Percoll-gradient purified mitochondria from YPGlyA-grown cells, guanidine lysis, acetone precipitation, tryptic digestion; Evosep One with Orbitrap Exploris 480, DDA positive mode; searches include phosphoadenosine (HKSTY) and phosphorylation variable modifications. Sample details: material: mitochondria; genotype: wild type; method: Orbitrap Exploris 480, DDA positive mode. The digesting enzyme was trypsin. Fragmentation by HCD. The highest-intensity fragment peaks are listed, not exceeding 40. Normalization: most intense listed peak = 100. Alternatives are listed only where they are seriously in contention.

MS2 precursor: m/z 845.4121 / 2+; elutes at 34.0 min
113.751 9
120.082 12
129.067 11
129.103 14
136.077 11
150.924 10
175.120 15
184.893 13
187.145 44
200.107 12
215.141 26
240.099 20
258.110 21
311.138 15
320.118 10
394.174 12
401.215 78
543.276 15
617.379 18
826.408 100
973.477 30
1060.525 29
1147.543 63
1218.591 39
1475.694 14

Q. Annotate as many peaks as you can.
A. {"826.408": "y(7)", "401.215": "y(3)", "1147.543": "y(10)", "187.145": "a(2)", "1218.591": "y(11)", "973.477": "y(8)", "1060.525": "b(10)", "215.141": "b(2)", "258.110": "internal-EQ", "240.099": "internal-EQ-H2O", "175.120": "y(1)", "543.276": "b(5)", "1475.694": "y(13)", "120.082": "immonium F"}

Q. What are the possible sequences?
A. {"TIEQASSFPVNDPER": "near certain"}

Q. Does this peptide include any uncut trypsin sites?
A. No, none.

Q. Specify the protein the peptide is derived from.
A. External NADH-ubiquinone oxidoreductase 2, mitochondrial (NDE2, Q07500), residues 242 to 256.